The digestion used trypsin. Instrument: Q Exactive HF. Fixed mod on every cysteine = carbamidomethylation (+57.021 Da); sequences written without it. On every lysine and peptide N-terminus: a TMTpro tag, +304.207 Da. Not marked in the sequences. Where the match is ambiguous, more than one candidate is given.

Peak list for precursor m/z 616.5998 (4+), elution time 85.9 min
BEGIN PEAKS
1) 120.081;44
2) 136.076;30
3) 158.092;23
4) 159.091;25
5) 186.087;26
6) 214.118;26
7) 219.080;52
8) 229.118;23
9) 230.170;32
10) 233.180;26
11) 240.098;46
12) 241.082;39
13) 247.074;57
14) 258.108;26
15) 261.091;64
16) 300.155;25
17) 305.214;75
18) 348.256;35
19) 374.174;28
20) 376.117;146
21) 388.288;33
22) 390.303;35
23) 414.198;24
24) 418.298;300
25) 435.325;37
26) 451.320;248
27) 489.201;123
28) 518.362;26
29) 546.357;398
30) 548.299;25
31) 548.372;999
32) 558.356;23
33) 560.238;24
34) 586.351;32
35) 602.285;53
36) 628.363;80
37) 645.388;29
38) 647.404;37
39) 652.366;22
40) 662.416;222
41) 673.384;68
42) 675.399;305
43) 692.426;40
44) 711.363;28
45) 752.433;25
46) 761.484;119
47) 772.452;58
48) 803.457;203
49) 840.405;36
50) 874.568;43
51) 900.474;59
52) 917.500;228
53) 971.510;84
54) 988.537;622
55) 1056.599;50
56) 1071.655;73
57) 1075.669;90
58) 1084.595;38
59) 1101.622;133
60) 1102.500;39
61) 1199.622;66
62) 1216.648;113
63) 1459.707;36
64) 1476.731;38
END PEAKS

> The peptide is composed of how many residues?
Residues: 16.

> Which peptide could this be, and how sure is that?
LQEQNAIDMEIIVNPK [99%]

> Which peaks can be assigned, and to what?
548.372 -> y2+ | 988.537 -> b6+ | 546.357 -> b2+ | 675.399 -> b3+ | 418.298 -> b1+ | 451.320 -> y1+ | 917.500 -> b5+ | 662.416 -> y3+ | 803.457 -> b4+ | 376.117 -> DME internal | 1101.622 -> b7+ | 489.201 -> IDME internal | 761.484 -> y4+ | 1216.648 -> b8+ | 971.510 -> b6-NH3+ | 305.214 -> tag ion | 1199.622 -> b8-NH3+ | 261.091 -> ME internal | 900.474 -> b5-NH3+ | 247.074 -> DM internal | 219.080 -> DM-CO internal | 240.098 -> QE-H2O internal | 874.568 -> y5+ | 1084.595 -> b7-NH3+ | 1476.731 -> b10+ | 647.404 -> a3+ | 1459.707 -> b10-NH3+ | 390.303 -> a1+ | 645.388 -> y3-NH3+ | 374.174 -> MEI internal | 214.118 -> VN internal | 186.087 -> NA internal | 518.362 -> a2+ | 258.108 -> QE internal | 300.155 -> AID internal | 414.198 -> NAID internal | 158.092 -> NA-CO internal | 229.118 -> ID internal

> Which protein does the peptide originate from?
UTP--glucose-1-phosphate uridylyltransferase (Ugp2, A0A9K3Y8H8), residues 342 to 357.

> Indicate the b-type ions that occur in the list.
b1, b2, b3, b4, b5, b6, b7, b8 and b10.

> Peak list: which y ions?
y1, y2, y3, y4 and y5.

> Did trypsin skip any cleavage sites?
No, none.